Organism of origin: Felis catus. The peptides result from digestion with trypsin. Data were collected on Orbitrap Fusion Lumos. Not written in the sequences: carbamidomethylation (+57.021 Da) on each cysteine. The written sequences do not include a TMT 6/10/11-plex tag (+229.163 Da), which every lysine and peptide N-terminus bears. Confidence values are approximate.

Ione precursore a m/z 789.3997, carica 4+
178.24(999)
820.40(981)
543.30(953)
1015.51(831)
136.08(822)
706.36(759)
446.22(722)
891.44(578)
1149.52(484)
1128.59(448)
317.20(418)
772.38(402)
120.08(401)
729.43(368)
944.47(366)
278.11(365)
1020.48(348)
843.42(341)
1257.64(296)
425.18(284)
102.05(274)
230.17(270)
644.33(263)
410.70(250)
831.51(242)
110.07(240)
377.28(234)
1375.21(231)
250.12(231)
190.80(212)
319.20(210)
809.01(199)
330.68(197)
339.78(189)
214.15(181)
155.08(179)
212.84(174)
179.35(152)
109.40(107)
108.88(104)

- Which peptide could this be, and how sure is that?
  {"SPEYNAEELVNYFLQLATAQGQHFR": "99%"}

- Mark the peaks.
  102.05  Imm-E
110.07  Imm-H
120.08  Imm-F
136.08  Imm-Y
230.17  whole tag
250.12  internal YN-CO
278.11  internal YN
317.20  b1
425.18  internal NYF
543.30  b3
644.33  y5
706.36  b4
772.38  y6
820.40  b5
843.42  y7
891.44  b6
944.47  y8
1015.51  y9
1020.48  b7
1128.59  y10
1149.52  b8

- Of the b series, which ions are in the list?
  b1, b3, b4, b5, b6, b7 and b8.

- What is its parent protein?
  Lysosomal alpha-mannosidase (MAN2B1, O46432), residues 285 to 309.